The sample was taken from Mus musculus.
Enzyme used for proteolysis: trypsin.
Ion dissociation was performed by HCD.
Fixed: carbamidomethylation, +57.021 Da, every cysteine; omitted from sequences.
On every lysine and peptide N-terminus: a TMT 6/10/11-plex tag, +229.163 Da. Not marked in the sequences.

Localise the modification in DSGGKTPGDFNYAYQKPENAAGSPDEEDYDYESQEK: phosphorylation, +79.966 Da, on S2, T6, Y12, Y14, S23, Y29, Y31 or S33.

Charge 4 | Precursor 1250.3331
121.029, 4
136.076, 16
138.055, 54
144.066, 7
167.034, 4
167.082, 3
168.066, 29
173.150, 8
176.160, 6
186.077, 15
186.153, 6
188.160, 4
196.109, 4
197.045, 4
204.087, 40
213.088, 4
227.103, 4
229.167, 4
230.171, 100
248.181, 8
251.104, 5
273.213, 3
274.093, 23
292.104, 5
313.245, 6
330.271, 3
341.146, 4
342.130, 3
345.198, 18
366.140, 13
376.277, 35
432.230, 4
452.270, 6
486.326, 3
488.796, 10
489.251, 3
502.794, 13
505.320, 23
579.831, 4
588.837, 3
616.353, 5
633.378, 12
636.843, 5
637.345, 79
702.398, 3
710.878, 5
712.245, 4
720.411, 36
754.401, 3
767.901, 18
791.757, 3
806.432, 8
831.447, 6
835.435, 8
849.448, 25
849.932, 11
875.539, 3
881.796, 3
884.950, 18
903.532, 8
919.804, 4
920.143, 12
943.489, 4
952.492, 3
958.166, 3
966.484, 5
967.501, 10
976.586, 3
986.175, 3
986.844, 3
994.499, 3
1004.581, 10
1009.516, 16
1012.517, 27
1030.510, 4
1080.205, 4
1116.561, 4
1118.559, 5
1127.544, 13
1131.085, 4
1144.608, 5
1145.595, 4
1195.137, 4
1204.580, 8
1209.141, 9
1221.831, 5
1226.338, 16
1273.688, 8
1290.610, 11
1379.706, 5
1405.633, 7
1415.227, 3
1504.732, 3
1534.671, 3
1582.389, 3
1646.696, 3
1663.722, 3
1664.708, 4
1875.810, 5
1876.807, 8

With the modification on S23 there is a fit to y8 at 1290.610, y9 at 1405.633 and y13 at 1875.810; with it on Y29 there is not. The observation of y6 at 1012.517, y7 at 1127.544 and y8 at 1290.610 is consistent with S23 and inconsistent with Y31. The signal assigned to b16 3+ at 806.432, b14 2+ at 966.484 and b16 2+ at 1209.141 is compatible with S23 and not with Y14. Assigned site S23: DSGGKTPGDFNYAYQKPENAAGS[+79.9663]PDEEDYDYESQEK.

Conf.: 0.99
Explained peaks: y1 376.277, y2 505.320, y3 633.378, y4 720.411, y5 849.448, y6 1012.517, y7 1127.544, y8 1290.610, y9 1405.633, y10 1534.671, y11 1663.722, y13 1875.810, b1 345.198, b2 432.230, b3 489.251, b5 903.532, b5 2+ 452.270, b6 1004.581, b6 2+ 502.794, b8 2+ 579.831, b9 1273.688, b9 2+ 637.345, b10 2+ 710.878, b11 2+ 767.901, b13 2+ 884.950, b14 2+ 966.484, b15 2+ 1030.510, b16 2+ 1209.141, b16 3+ 806.432, b18 3+ 881.796, b19 3+ 919.804, b20 3+ 943.489, b22 3+ 986.175, y3-NH3 616.353, y4-H2O 702.398, y5-H2O 831.447, y6-H2O 994.499, y11-NH3 1646.696, a5 875.539, a6 976.586, internal-PD 213.088, internal-PE 227.103, internal-PEN 341.146, internal-PDE 342.130, internal-QK 486.326, imm(Y) 136.076, intact tag 230.171, b19 3+ iso1 920.143, y13 iso1 1876.807